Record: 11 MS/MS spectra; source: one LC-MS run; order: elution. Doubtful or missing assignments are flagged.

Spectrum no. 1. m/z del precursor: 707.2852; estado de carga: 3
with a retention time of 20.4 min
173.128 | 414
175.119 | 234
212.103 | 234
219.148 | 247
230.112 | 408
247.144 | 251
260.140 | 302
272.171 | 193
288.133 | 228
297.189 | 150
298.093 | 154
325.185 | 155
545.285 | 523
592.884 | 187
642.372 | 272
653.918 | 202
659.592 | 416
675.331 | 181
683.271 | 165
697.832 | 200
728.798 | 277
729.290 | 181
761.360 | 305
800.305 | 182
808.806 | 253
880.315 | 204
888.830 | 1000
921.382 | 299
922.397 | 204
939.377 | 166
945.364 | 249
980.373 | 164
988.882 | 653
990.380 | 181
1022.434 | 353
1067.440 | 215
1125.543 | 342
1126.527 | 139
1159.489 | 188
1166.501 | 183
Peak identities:
* 175.119 = y1
* 212.103 = b3-H2O
* 230.112 = b3
* 272.171 = y2
* 298.093 = int. C(cam)H
* 325.185 = b4-H2O
* 545.285 = y4
* 659.592 = y15^3
* 683.271 = y16^3
* 728.798 = y11^2
* 761.360 = y6
* 800.305 = b7
* 808.806 = y12^2
* 880.315 = y13-NH3^2
* 888.830 = y13^2
* 921.382 = y7
* 945.364 = y14^2
* 980.373 = y15-NH3^2
* 988.882 = y15^2
* 1022.434 = y8
* 1159.489 = y9
Candidate: AASIC(cam)C(cam)HC(cam)HTC(cam)TDLC(cam)PR with an M+1 precursor (confidence 99%)

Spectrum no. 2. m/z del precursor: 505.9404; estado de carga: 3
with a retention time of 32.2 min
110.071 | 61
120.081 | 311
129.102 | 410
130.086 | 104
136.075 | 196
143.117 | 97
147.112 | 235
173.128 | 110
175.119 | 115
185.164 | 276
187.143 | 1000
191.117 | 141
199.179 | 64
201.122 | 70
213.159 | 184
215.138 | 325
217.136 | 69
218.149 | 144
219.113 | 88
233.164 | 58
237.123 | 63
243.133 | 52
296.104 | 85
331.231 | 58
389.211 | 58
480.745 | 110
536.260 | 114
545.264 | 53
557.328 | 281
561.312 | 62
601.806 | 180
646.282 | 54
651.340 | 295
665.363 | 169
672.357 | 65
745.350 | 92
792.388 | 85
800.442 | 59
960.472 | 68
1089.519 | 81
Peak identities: no ion series assigned
Candidate: not identified

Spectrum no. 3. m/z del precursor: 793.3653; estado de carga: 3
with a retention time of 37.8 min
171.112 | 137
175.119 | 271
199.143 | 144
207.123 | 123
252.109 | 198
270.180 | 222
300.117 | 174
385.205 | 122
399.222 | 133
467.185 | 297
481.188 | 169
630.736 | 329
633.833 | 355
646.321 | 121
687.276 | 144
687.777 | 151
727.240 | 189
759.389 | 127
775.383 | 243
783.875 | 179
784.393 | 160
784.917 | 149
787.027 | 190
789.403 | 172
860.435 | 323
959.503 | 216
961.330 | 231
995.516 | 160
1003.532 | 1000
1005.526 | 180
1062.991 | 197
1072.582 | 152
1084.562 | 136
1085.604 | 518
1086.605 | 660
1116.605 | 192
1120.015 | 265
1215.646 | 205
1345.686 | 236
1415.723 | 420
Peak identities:
* 175.119 = y1
* 252.109 = b2
* 300.117 = int. PSD
* 481.188 = b8^2
* 630.736 = b11^2
* 646.321 = y5
* 687.276 = b12^2
* 687.777 = b12^2 isotope
* 727.240 = b6
* 787.027 = precursor-NH3^3
* 1003.532 = y8
* 1062.991 = y18^2
* 1116.605 = y9
* 1120.015 = y19^2
* 1415.723 = y12
Candidate: HNDEAC(cam)PHPSDIPFLNQQTR with an M+2 precursor (confidence 90%)

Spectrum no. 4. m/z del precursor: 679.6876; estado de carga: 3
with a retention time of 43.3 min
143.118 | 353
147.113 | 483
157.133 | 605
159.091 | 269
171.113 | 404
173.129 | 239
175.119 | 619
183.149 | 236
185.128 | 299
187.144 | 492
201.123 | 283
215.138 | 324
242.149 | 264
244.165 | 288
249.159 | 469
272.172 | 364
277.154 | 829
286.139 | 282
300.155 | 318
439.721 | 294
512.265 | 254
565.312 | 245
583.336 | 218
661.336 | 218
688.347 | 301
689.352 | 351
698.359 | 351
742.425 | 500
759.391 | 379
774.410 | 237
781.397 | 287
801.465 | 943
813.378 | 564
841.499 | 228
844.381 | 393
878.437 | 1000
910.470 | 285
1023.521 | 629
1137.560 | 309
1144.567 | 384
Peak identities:
* 175.119 = y1
* 439.721 = y8^2
* 565.312 = y5
* 688.347 = y13-H2O^2
* 742.425 = b6
* 781.397 = y7
* 841.499 = b7
* 878.437 = y8
Candidate: IRPEFVVSTEPTDGGIYR with an M+1 precursor (confidence 90%)

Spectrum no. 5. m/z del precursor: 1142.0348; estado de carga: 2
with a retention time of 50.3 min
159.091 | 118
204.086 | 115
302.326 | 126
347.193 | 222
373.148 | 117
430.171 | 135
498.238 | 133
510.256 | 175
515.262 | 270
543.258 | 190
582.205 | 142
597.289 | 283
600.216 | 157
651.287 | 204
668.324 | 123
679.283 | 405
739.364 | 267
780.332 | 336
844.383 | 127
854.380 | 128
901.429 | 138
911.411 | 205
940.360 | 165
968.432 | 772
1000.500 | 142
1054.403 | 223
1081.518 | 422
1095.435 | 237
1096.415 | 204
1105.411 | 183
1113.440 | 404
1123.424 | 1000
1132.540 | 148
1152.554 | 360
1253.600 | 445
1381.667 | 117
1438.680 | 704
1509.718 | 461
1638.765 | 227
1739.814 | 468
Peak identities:
* 159.091 = imm(W)
* 347.193 = y3
* 373.148 = b3
* 430.171 = b4
* 510.256 = y4
* 515.262 = a5
* 543.258 = b5
* 597.289 = y5
* 668.324 = y6
* 739.364 = y7
* 844.383 = b8
* 854.380 = y8
* 911.411 = y9
* 968.432 = y10
* 1081.518 = y11
* 1132.540 = precursor-H2O^2
* 1152.554 = y12
* 1253.600 = y13
* 1381.667 = y14
* 1438.680 = y15
* 1509.718 = y16
* 1638.765 = y17
* 1739.814 = y18
Candidate: WGEGITEAGQTALGGDAASYAEK with an M+1 precursor (confidence 99%)

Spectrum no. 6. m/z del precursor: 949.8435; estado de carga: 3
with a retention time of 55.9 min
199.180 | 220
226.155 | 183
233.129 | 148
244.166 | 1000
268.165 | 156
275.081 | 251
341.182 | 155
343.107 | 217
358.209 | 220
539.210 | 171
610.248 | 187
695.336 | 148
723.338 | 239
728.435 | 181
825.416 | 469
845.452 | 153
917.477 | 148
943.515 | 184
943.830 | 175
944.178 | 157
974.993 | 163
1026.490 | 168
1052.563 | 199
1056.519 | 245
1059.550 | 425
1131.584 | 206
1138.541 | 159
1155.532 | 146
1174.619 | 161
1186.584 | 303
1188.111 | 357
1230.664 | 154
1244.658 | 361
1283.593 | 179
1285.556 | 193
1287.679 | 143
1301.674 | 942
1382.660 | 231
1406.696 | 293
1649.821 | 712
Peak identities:
* 199.180 = a2
* 226.155 = y2-H2O
* 244.166 = y2
* 341.182 = y3-NH3
* 358.209 = y3
* 728.435 = y7
* 845.452 = b14^2
* 1052.563 = y18^2
* 1059.550 = b18^2
* 1131.584 = b20^2
* 1188.111 = b21^2
* 1244.658 = b22^2
* 1287.679 = b11-H2O
* 1301.674 = b23^2
Candidate: LLSEIADYFRPIRDEALDSGLLNPK with an M+2 precursor (confidence 90%)

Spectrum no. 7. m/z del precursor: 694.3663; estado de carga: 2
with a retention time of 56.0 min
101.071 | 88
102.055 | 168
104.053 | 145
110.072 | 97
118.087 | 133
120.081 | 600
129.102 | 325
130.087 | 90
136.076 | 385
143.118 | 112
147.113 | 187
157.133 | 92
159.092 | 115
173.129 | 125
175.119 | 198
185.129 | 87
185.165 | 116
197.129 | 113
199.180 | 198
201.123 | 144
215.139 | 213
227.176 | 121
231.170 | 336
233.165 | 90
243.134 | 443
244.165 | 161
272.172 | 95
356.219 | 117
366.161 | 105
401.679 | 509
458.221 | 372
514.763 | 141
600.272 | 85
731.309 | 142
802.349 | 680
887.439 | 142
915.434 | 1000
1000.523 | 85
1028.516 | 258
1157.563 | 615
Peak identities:
* 102.055 = imm(E)
* 104.053 = imm(M)
* 118.087 = y1
* 157.133 = int. AI-CO
* 185.129 = int. AI
* 199.180 = int. II-CO
* 215.139 = int. IE-CO
* 227.176 = int. II
* 231.170 = y2
* 243.134 = int. IE
* 356.219 = int. IIE
* 366.161 = b7^2
* 401.679 = b8^2
* 458.221 = b9^2
* 514.763 = b10^2
* 731.309 = b7
* 802.349 = b8
* 887.439 = a9
* 915.434 = b9
* 1000.523 = a10
* 1028.516 = b10
* 1157.563 = b11
Candidate: RGDAAPM(diox)AIIELV (confidence 45%) or none of these (confidence 55%)

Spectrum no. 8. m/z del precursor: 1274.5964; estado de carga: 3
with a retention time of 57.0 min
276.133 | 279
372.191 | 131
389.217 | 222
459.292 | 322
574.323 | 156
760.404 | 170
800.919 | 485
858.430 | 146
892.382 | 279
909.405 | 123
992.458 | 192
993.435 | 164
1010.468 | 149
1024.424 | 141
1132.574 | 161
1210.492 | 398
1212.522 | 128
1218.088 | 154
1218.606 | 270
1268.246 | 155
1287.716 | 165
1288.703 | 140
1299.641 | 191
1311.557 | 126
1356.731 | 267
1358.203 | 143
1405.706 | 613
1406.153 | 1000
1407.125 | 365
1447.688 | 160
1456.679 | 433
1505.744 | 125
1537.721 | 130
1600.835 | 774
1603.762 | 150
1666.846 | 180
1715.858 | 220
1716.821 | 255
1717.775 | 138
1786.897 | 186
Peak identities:
* 276.133 = b2
* 372.191 = b3-NH3
* 389.217 = b3
* 459.292 = y4
* 574.323 = y5
* 760.404 = y6
* 800.919 = y14^2
* 858.430 = y15^2
* 892.382 = b7-NH3
* 909.405 = b7
* 992.458 = b8-H2O
* 993.435 = b8-NH3
* 1010.468 = b8
* 1218.088 = y22^2
* 1268.246 = precursor-NH3^3
* 1287.716 = y11
* 1447.688 = y26-NH3^2
* 1537.721 = y27^2
* 1600.835 = y14
* 1715.858 = y15
* 1786.897 = y16
Candidate: QFIQDNYTPYDGDESFLADPTDATNKLWDALQK with an M+2 precursor (confidence 90%)

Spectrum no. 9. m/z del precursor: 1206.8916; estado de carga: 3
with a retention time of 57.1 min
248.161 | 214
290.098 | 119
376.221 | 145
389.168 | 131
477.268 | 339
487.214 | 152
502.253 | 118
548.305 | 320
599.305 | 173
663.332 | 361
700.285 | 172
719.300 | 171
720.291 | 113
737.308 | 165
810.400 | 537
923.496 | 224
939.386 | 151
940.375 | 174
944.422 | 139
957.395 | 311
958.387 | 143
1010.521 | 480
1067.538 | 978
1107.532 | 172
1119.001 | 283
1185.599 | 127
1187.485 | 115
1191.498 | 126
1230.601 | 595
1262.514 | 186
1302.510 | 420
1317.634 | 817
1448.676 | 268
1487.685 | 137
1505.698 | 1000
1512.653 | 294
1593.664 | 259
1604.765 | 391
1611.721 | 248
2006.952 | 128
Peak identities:
* 248.161 = y2
* 290.098 = int. SSD
* 376.221 = y3
* 389.168 = int. VSSD
* 477.268 = y4
* 487.214 = b5
* 548.305 = y5
* 599.305 = int. PIVSSD
* 663.332 = y6
* 719.300 = b7-H2O
* 720.291 = b7-NH3
* 737.308 = b7
* 810.400 = y7
* 939.386 = b9-H2O
* 940.375 = b9-NH3
* 957.395 = b9
* 1010.521 = y9
* 1067.538 = y10
* 1187.485 = b11
* 1230.601 = y11
* 1302.510 = b12
* 1317.634 = y12
* 1448.676 = y13
* 1487.685 = y14-H2O
* 1505.698 = y14
* 1512.653 = b14
* 1604.765 = y15
* 1611.721 = b15
* 2006.952 = y19
Candidate: AATNESYGYTEDPIVSSDIVGMSYGSLFDATQTK with an M+1 precursor (confidence 99%)

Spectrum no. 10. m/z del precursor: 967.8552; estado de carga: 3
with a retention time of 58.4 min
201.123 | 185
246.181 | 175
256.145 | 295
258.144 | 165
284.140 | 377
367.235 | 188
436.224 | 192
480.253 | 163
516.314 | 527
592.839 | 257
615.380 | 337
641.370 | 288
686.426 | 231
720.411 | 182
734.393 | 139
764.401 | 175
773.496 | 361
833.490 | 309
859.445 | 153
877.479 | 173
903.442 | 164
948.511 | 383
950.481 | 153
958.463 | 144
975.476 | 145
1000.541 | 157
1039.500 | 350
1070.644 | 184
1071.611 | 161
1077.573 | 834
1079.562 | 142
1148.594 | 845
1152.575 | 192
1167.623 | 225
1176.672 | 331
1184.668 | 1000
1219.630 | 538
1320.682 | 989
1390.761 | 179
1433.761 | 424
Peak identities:
* 201.123 = int. LS
* 246.181 = y2
* 256.145 = int. PW-CO
* 284.140 = int. PW
* 367.235 = b4-H2O
* 516.314 = y5
* 592.839 = b11^2
* 615.380 = y6
* 641.370 = b12^2
* 686.426 = y7
* 734.393 = b13^2
* 773.496 = b7
* 833.490 = y8
* 948.511 = y9
* 1070.644 = b10
* 1077.573 = y10
* 1148.594 = y11
* 1167.623 = b11-NH3
* 1184.668 = b11
* 1219.630 = y12
* 1320.682 = y13
* 1433.761 = y14
Candidate: IALSLKFPEANPWLTAAEDFAVGNVVK with an M+1 precursor (confidence 99%)

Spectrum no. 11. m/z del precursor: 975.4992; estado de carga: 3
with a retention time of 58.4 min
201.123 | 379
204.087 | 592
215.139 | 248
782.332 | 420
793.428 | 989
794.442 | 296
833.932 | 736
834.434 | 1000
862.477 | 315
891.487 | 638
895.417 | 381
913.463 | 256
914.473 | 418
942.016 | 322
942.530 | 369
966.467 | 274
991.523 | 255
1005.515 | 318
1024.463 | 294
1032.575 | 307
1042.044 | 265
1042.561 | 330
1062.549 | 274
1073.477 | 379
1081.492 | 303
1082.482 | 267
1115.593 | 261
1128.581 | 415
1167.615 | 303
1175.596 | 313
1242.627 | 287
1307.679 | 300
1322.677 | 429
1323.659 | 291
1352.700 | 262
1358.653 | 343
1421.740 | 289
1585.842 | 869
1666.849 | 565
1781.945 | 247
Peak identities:
* 1128.581 = b11-H2O
* 1242.627 = b12-H2O
* 1322.677 = y12
* 1421.740 = y13
Candidate: VFGASINTWAVNELVAAYDAVKDDQVK with an M+1 precursor (confidence 35%) or VFGASINTWAVN(deam)ELVAAYDAVKDDQVK (confidence 10%) or VFGASIN(deam)TWAVNELVAAYDAVKDDQVK (confidence 10%) or none of these (confidence 45%)
Deamidation and a 13C precursor both add about 1 Da.

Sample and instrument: Digestion: trypsin.